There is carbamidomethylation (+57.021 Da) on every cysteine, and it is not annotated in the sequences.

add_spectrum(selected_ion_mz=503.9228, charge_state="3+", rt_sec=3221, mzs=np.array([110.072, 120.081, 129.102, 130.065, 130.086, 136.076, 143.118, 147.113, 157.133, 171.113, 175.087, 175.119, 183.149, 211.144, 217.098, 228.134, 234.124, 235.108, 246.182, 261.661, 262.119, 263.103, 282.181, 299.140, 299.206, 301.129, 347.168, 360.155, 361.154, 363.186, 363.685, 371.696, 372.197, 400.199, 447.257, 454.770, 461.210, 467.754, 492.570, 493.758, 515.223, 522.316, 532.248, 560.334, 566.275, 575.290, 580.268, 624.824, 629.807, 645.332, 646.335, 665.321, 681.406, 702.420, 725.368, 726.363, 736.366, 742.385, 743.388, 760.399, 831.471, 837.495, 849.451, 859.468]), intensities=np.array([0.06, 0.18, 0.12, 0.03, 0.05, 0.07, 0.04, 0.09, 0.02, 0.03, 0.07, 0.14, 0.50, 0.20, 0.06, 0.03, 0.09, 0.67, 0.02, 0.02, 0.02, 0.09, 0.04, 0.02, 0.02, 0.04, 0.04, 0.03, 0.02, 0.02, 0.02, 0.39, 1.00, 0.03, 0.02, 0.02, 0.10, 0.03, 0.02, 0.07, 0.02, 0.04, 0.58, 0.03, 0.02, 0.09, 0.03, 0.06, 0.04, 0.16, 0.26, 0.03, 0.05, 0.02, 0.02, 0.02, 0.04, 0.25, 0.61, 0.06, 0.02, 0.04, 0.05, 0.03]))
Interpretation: NFVYHLSDVCKK (probable, 90%)
Modifications: only the fixed ones | Precursor mass error: +1.3 ppm | Matched intensity: 14% | Bond coverage: 6 of 11 | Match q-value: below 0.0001 | Protein: Immunoglobulin J chain (Jchain, P01592) | Residues: 81-92 | Organism: Mus musculus | Observed mass: 1508.747 Da
Peak labels: 147.113 -> y1, 736.366 -> y6, 849.451 -> y7, 493.758 -> y8++, 575.290 -> y9++, 624.824 -> y10++, 262.119 -> b2, 129.102 -> y1-H2O, 130.086 -> y1-NH3, 234.124 -> a2, 110.072 -> immonium H, 120.081 -> immonium F, 136.076 -> immonium Y
Probably mixed in: DFPIANGDR (2+), giving 175.119 -> y1, 263.103 -> b2, 347.168 -> y3, 360.155 -> b3, 461.210 -> y4, 532.248 -> y5, 645.332 -> y6, 742.385 -> y7

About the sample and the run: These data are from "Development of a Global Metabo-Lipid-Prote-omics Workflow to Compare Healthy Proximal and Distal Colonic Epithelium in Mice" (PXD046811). The sample analysed here came from Mus musculus. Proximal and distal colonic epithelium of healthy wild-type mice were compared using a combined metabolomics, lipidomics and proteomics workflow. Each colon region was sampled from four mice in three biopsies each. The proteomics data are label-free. Recorded for this sample: genotype: wild type; health: healthy. Protease used: trypsin. Fragmentation: HCD; instrument: Q Exactive HF-X.